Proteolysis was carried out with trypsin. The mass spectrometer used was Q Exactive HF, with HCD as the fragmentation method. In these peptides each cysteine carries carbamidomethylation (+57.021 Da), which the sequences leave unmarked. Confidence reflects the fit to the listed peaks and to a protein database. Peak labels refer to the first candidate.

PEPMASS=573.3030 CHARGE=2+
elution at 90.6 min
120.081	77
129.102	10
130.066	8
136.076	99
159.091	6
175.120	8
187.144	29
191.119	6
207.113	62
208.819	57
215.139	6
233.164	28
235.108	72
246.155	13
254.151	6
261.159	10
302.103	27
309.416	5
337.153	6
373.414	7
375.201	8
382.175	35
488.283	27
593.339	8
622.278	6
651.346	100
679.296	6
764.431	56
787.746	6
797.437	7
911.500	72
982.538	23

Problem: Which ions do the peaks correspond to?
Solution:
120.081,F immonium
136.076,Y immonium
175.120,y1
207.113,a2
233.164,FL-CO internal
235.108,b2
246.155,y2
261.159,FL internal
375.201,y3
382.175,b3
488.283,y4
651.346,y5
764.431,y6
911.500,y7
982.538,y8

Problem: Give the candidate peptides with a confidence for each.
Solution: YAFLYLEAR (firm)

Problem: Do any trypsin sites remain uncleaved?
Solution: Missed cleavages: none.

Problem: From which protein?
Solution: DUF2508 domain-containing protein (BSQ49_02890, A0A3Q8C8V3, Liquorilactobacillus hordei), residues 56 to 64.

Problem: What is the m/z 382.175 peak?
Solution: The ion b3 gives the peak at m/z 382.175; it corresponds to the first 3 residues (YAF), charge 1+.